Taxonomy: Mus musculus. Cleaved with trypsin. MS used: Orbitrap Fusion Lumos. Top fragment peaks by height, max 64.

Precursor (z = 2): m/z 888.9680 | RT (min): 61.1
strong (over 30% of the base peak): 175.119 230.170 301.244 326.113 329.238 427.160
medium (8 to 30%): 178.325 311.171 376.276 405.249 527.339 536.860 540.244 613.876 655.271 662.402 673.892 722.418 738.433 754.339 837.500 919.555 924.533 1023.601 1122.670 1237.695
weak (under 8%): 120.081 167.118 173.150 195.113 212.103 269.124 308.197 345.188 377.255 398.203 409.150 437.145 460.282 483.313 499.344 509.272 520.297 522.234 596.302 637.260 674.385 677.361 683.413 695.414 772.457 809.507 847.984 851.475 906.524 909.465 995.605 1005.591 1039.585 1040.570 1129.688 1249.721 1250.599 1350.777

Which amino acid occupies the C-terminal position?
The residue is arginine (R).

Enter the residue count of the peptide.
14 amino acid residues.

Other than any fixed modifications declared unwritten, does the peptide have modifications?
Affirmative: a TMT 6/10/11-plex tag on the N-terminus and trioxidation on C13.

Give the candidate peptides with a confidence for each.
[TMT6plex]-VPTPNVSVVDLTC[Trioxidation]R
Posterior probability: 90%

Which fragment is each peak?
175.12: y1, 326.11: y2, 427.16: y3, 540.24: y4, 655.27: y5, 754.34: y6, 1250.60: y11, 329.24: b1, 527.34: b3, 738.43: b5, 837.50: b6, 924.53: b7, 1023.60: b8, 1122.67: b9, 1237.70: b10, 1350.78: b11, 409.15: y3-H2O, 522.23: y4-H2O, 637.26: y5-H2O, 906.52: b7-H2O, 1005.59: b8-H2O, 301.24: a1, 499.34: a3, 809.51: a6, 995.61: a8, 212.10: internal PN, 311.17: internal PNV, 398.20: internal PNVS, 509.27: internal PTPNV, 596.30: internal PTPNVS, 230.17: tag ion

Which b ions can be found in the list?
b1, b3, b5, b6, b7, b8, b9, b10 and b11.

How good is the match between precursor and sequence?
Calculated m/z 888.9718 implies an error of -4.3 ppm.